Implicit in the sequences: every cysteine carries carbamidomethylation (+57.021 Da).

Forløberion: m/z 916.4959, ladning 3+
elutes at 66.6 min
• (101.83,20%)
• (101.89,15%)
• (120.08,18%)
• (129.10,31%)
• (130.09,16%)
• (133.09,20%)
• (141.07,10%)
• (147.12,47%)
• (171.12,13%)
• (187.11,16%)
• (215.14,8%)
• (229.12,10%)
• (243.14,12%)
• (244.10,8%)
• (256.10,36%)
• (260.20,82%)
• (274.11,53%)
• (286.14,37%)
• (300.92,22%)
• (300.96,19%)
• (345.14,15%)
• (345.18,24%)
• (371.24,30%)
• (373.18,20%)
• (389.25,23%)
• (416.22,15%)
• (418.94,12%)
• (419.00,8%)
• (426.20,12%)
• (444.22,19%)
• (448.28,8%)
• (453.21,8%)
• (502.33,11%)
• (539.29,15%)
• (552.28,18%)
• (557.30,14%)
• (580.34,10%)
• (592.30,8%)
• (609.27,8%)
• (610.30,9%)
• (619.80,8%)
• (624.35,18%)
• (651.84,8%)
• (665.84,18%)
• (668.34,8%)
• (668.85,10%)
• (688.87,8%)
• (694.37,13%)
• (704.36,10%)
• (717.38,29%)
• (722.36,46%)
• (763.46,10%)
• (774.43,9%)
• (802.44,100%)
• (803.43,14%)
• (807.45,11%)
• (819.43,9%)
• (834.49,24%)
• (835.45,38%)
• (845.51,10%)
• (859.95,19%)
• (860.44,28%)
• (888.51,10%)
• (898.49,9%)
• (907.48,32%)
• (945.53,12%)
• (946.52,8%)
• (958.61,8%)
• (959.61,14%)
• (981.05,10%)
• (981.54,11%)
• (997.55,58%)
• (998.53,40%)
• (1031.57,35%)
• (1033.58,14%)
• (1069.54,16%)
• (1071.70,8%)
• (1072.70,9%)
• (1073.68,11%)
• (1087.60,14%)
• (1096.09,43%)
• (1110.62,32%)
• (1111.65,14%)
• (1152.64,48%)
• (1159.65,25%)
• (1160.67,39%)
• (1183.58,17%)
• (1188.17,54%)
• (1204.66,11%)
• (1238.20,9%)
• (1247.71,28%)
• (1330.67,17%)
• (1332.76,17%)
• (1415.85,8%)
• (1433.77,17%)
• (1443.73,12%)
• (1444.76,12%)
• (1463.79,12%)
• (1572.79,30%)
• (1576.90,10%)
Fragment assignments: y1-H2O (129.10), y1-NH3 (130.09), b2-H2O (141.07), y1 (147.12), b3-H2O (256.10), y2 (260.20), b3 (274.11), int DVA (286.14), a4 (345.18), b4 (373.18), a5 (416.22), b5-H2O (426.20), b5 (444.22), y4 (448.28), b6-H2O (539.29), b6 (557.30), b7-H2O (668.34), y17 2+ (945.53), y18 2+ (981.05), y19 2+ (1031.57), y20 2+ (1096.09), y21 2+ (1152.64), y22 2+ (1188.17), y11 (1204.66), y12 (1332.76), y13 (1463.79), y14 (1576.90)
First choice: GTDVALETADVVLMKDDLTQIASTIK (0.99)
Chemical formula: C118H203N29O43S | Calculated mass: 2746.4310 Da | Error: +12.7 ppm | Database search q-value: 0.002 | Precursor neutral mass: 2746.466 Da | Order not shown by the fragments: G1-D3, D10-V12, D16-A22, S23-T24

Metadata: Experimental condition: material: bacterial cells; medium: meat simulation medium; time: exponential growth phase. Digest: trypsin. Peptides were fragmented with HCD and the spectra were recorded on Q Exactive HF-X.